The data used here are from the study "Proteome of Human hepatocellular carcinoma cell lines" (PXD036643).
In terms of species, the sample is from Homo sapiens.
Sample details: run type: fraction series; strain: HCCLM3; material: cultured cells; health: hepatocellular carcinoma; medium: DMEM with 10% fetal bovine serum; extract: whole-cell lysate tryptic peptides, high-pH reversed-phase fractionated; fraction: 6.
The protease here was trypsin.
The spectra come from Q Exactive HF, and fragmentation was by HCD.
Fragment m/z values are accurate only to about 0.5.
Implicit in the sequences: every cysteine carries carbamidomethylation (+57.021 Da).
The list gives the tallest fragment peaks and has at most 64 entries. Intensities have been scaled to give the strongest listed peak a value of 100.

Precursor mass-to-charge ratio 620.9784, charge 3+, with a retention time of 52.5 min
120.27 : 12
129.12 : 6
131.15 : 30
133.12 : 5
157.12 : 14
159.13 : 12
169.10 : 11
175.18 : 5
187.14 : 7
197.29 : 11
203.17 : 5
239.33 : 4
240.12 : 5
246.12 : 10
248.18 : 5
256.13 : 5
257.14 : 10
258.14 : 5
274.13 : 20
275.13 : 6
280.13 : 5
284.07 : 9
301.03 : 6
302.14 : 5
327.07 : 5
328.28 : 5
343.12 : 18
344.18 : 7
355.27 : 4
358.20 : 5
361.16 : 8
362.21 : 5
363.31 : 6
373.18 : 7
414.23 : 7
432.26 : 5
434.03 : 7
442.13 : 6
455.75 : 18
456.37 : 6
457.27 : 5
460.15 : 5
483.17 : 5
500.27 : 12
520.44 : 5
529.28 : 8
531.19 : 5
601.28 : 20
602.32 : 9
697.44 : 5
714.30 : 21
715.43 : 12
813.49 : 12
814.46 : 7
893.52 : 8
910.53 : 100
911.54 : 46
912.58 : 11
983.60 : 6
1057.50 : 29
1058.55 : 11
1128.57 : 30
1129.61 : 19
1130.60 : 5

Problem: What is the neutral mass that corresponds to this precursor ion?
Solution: Mass (neutral) 1859.913 Da, computed as (m/z − 1.00728) × 3.

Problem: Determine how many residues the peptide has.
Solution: 17 amino acid residues.

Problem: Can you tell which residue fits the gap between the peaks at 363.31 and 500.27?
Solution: Measured gap 136.96 versus residue mass 137.06: a match to histidine (H).

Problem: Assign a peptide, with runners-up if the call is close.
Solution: LCSADSVAFPVLTHSTR
Certainty: almost certain
Alternative assignments: n/a

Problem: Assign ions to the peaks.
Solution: [(120.27, "Imm-F"), (157.12, "y1-18"), (175.18, "y1"), (246.12, "a2"), (256.13, "b2-18"), (274.13, "b2"), (343.12, "b3-18"), (361.16, "b3"), (363.31, "y3"), (414.23, "b4-18"), (432.26, "b4"), (455.75, "y8^2+"), (500.27, "y4"), (529.28, "y9^2+ or b5-18"), (601.28, "y5"), (602.32, "y5 13C"), (697.44, "y6-17"), (714.30, "y6"), (813.49, "y7"), (814.46, "y7 13C"), (893.52, "y8-17"), (910.53, "y8"), (911.54, "y8 13C"), (1057.50, "y9"), (1058.55, "y9 13C"), (1128.57, "y10"), (1129.61, "y10 13C")]

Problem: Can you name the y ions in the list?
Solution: y1, y3, y4, y5, y6, y7, y8, y9 and y10.

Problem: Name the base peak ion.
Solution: The peak at m/z 910.53 belongs to y8, i.e. the last 8 residues (PVLTHSTR), charge 1+.

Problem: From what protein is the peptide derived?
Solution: GTPase-activating protein and VPS9 domain-containing protein 1 (GAPVD1, Q14C86), residues 1128 to 1144.

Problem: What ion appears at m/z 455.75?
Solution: m/z 455.75 is assigned as y8^2+, that is, the last 8 residues (PVLTHSTR), charge 2+.